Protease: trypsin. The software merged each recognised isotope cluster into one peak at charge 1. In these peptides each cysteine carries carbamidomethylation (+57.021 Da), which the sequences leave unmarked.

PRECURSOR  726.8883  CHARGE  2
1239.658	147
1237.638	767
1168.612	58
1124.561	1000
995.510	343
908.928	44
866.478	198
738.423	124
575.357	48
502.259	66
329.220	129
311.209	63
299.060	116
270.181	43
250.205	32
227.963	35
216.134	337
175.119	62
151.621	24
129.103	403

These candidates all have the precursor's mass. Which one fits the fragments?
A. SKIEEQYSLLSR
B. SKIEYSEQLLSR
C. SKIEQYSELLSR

Candidate A: SKIEEQYSLLSR. Matches among the b and y ions: 9 for A, 6 for B and 6 for C.

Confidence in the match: almost certain, 99%
Peak annotations: y1 (175.119); y5 (575.357); y6 (738.423); y7 (866.478); y8 (995.510); y9 (1124.561); y10 (1237.638); b2 (216.134); b3 (329.220); b3-H2O (311.209)